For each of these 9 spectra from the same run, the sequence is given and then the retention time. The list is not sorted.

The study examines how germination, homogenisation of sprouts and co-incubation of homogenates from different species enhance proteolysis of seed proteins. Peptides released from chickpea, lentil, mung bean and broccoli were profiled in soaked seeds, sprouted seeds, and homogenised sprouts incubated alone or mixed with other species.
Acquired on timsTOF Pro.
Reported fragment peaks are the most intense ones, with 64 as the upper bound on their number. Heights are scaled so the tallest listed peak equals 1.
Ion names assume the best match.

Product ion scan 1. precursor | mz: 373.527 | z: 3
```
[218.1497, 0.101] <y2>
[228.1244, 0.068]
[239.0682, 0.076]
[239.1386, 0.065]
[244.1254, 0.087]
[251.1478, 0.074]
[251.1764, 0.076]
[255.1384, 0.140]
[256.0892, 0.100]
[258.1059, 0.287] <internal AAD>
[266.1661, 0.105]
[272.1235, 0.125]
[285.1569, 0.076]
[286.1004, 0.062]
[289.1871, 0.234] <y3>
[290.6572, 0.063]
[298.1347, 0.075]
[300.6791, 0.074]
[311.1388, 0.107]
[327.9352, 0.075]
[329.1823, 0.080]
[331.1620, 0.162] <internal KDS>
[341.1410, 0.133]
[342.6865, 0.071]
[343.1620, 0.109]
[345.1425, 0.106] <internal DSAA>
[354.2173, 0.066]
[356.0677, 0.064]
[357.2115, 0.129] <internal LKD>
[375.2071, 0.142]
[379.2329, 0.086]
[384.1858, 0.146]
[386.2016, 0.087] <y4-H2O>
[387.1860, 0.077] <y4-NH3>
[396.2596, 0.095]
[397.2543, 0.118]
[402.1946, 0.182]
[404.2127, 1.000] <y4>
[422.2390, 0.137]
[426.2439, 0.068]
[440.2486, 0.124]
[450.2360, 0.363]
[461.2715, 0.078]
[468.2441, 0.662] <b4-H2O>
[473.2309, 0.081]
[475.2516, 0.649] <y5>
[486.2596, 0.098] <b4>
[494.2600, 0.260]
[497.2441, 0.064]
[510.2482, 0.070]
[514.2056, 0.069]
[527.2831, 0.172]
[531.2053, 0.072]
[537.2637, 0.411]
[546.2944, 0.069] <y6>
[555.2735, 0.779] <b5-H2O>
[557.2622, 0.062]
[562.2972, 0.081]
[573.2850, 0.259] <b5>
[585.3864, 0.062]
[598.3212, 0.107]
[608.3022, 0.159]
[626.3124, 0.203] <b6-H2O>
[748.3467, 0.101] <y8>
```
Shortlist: {"ELKDSAADAAK": 0.99}
Retention time: 8.0 min

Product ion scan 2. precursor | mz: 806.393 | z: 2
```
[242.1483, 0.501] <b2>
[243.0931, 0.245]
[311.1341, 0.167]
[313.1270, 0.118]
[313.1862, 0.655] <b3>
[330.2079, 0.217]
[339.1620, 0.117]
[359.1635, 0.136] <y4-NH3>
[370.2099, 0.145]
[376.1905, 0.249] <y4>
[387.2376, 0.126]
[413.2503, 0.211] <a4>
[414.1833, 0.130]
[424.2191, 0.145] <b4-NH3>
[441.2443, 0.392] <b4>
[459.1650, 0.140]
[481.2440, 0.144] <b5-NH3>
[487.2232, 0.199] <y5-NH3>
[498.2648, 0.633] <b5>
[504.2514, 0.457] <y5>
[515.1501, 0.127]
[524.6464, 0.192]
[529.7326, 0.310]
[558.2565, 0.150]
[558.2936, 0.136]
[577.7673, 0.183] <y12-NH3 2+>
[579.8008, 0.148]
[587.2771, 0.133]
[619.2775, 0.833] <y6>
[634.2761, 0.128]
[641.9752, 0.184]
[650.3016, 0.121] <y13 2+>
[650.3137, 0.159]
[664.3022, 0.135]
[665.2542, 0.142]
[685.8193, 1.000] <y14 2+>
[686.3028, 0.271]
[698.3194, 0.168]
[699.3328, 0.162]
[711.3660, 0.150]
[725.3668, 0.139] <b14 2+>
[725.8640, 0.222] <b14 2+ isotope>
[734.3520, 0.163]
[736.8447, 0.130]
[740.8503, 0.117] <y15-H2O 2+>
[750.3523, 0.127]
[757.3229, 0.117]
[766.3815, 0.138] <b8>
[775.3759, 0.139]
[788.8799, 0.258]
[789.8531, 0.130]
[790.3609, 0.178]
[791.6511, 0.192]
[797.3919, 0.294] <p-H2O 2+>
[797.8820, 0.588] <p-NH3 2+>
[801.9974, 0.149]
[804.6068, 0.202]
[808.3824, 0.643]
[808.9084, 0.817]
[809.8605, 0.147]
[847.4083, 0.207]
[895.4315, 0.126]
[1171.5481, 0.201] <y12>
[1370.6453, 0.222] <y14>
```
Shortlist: {"IQAQGPGNQVDQGRGS": 0.99}
Retention time: 11.2 min

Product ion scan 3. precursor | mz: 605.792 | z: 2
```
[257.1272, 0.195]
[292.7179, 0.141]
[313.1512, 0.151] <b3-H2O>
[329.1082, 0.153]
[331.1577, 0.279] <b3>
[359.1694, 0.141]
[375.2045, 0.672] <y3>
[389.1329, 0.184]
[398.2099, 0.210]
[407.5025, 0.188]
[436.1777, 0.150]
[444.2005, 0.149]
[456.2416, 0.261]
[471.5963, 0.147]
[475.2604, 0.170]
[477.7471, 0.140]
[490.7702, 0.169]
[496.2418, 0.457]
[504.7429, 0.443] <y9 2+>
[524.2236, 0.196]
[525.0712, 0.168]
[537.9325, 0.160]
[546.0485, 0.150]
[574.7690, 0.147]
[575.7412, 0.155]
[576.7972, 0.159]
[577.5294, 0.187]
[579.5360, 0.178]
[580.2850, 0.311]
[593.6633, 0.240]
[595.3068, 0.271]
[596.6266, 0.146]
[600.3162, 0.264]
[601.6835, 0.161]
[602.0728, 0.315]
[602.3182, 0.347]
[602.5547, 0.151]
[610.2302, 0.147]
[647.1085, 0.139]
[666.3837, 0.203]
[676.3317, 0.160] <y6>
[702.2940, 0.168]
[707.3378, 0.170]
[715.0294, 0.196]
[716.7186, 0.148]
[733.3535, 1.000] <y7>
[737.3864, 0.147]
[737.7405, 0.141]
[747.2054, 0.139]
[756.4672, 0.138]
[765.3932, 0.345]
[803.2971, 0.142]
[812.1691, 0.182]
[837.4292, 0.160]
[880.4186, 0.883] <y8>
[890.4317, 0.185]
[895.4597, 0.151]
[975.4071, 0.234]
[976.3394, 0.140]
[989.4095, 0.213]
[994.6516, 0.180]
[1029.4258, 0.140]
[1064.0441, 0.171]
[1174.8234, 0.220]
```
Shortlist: {"TTQFGSDVPMK": 0.99}
Retention time: 21.2 min

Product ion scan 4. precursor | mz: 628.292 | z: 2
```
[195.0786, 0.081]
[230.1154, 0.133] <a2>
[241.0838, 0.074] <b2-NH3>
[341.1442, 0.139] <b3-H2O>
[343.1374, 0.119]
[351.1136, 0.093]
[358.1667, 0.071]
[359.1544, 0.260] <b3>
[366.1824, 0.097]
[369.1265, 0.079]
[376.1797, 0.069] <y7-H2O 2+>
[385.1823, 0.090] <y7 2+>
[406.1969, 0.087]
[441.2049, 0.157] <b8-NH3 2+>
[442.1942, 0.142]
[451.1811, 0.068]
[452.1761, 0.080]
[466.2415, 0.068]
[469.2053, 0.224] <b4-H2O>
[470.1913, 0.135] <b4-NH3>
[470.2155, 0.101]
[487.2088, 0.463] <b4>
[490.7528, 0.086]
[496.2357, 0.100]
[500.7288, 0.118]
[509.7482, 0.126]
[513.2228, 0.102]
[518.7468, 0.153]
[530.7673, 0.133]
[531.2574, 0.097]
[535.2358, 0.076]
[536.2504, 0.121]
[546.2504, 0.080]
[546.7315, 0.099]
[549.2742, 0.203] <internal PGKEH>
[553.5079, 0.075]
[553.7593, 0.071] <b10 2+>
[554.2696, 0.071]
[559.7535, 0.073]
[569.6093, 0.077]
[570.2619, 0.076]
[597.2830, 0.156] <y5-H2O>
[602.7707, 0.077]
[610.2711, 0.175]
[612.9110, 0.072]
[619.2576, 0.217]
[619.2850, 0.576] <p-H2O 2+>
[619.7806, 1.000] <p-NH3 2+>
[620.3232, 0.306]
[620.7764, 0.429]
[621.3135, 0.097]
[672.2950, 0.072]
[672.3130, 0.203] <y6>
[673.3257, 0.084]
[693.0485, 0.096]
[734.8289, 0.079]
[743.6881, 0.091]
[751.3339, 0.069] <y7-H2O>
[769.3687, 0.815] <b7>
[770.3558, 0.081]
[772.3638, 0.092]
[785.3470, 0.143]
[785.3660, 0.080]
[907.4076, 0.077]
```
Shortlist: {"QETQPGKEHAM": 0.98}
Retention time: 7.0 min

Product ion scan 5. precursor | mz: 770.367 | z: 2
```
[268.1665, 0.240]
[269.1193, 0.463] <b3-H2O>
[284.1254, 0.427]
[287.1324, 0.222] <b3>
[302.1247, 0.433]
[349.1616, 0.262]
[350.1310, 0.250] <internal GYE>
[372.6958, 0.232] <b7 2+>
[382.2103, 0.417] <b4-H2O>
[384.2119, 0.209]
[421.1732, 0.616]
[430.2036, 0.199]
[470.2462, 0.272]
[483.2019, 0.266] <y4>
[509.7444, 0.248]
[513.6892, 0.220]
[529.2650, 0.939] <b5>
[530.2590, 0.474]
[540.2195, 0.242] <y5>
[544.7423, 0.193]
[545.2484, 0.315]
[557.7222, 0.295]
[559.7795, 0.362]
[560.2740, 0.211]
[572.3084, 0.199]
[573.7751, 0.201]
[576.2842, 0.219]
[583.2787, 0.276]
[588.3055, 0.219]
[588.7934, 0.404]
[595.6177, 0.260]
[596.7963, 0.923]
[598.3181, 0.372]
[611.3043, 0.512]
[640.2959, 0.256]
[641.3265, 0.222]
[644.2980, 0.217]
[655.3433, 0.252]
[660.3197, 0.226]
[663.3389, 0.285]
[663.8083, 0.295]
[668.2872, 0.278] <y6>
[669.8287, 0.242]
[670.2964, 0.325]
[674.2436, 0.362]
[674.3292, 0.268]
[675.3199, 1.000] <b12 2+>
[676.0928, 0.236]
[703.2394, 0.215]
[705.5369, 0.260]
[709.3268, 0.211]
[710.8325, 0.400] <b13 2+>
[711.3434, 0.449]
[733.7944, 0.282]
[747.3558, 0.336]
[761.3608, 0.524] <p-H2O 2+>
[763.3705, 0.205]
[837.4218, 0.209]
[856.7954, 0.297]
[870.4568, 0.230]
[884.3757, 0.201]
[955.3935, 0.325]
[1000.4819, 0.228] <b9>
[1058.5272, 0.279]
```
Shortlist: {"NATIEKSQQGYEAT": 0.99}
Retention time: 12.9 min

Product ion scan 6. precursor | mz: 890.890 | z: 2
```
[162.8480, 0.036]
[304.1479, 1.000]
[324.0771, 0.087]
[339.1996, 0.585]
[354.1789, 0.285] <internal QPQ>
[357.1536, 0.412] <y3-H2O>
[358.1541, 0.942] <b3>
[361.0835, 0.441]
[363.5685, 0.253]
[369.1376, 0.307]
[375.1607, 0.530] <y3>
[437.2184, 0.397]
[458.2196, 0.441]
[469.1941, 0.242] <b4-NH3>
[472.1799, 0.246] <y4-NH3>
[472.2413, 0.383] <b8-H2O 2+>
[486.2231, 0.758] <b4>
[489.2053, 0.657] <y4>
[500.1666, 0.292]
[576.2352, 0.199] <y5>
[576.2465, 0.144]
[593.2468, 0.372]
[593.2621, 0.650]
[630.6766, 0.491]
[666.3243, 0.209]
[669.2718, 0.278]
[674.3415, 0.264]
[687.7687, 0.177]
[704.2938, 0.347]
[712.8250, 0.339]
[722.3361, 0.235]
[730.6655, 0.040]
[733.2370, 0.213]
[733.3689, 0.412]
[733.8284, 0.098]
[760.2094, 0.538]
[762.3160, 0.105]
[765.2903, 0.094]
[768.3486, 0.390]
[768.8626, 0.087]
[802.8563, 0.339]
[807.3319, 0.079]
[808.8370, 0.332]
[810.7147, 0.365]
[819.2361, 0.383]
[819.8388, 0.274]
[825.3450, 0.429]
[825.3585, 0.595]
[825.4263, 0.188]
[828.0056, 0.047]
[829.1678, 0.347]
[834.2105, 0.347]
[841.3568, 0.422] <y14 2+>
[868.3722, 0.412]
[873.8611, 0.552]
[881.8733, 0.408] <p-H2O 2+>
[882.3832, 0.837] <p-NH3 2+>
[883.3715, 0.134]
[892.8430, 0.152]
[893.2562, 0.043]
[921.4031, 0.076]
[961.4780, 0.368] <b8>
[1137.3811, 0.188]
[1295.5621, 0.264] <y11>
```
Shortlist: {"VEEQPQLHDESNQNN": 0.99}
Retention time: 12.0 min

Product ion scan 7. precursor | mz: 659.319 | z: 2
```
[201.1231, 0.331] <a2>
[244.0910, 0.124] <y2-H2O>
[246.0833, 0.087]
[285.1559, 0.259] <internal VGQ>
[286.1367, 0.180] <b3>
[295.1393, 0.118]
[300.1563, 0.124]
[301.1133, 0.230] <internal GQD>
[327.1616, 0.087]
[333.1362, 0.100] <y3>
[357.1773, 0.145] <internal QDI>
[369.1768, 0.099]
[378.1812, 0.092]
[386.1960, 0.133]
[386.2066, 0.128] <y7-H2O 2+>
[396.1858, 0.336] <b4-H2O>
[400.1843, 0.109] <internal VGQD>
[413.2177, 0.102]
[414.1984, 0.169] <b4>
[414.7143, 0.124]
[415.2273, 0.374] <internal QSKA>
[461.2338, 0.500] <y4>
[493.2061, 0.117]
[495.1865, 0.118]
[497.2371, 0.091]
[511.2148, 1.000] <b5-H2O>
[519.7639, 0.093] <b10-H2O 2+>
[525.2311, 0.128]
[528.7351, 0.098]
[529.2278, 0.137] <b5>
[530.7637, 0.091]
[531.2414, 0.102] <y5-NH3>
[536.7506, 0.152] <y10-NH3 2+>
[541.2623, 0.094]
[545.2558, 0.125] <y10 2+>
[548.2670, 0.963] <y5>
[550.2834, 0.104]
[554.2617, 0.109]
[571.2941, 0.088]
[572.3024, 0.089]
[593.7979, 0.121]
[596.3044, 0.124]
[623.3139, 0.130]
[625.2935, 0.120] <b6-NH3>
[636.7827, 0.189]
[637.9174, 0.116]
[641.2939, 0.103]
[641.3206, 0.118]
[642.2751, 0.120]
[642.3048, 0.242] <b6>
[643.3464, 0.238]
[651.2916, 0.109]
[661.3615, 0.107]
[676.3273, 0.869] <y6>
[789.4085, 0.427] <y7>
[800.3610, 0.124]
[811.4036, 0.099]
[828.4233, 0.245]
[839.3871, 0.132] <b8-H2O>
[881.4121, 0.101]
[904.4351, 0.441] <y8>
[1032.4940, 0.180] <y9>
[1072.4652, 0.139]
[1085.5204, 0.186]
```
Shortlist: {"EVGQDIQSKAQD": 0.99}
Retention time: 12.0 min

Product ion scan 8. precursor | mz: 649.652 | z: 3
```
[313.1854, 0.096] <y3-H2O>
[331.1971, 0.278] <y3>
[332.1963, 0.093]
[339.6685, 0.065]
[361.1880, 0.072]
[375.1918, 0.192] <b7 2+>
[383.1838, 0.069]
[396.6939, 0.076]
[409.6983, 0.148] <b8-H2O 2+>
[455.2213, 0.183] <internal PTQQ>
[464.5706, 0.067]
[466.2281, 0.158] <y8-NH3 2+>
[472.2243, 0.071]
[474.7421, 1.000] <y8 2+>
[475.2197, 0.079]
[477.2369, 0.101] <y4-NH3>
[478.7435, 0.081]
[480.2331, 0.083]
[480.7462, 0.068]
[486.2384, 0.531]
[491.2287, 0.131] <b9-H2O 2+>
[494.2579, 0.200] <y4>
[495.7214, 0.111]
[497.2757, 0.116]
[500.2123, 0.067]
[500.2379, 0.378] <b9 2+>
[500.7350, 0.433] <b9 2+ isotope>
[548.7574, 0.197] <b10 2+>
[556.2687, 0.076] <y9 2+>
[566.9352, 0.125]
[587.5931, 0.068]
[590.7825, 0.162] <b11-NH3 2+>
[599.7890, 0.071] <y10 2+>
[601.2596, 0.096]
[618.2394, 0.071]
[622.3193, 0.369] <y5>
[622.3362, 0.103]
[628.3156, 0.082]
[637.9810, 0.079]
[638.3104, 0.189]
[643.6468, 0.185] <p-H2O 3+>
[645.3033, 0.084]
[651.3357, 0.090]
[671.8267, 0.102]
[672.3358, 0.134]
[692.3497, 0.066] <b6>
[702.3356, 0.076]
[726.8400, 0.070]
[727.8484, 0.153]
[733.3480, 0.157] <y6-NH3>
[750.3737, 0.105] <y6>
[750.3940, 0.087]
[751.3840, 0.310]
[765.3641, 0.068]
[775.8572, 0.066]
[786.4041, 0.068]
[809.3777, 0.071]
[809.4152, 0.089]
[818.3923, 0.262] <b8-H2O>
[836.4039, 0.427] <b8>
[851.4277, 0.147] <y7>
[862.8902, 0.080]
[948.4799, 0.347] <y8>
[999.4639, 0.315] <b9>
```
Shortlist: {"AHRPETGSYPTQQYPSK": 0.99}
Retention time: 11.3 min

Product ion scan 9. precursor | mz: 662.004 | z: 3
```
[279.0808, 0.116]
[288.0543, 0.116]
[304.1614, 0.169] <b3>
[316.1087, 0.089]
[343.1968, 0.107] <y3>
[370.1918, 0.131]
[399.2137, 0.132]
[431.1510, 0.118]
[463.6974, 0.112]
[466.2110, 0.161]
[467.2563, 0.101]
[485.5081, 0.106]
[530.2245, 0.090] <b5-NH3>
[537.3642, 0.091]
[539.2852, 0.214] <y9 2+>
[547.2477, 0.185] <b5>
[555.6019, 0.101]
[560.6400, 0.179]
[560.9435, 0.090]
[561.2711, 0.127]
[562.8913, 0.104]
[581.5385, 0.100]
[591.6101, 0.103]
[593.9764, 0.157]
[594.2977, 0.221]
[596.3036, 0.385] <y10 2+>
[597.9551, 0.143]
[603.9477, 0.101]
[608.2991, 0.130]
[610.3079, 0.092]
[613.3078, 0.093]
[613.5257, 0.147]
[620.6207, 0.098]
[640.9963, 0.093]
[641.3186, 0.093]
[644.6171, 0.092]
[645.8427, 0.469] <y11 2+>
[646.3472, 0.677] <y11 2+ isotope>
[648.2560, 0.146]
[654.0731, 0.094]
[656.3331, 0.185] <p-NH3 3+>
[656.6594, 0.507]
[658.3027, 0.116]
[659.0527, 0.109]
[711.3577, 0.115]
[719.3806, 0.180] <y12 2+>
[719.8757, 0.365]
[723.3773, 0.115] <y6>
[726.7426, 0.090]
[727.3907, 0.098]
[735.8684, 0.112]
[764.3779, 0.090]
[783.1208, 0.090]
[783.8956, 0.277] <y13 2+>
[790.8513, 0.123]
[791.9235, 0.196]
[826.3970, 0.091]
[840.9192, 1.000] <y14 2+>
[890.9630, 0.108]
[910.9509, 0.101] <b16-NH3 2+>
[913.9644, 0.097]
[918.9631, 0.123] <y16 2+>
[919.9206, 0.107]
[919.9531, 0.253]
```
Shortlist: {"FGVNEFVNPKEHDKPVQ": 0.99}
Retention time: 23.3 min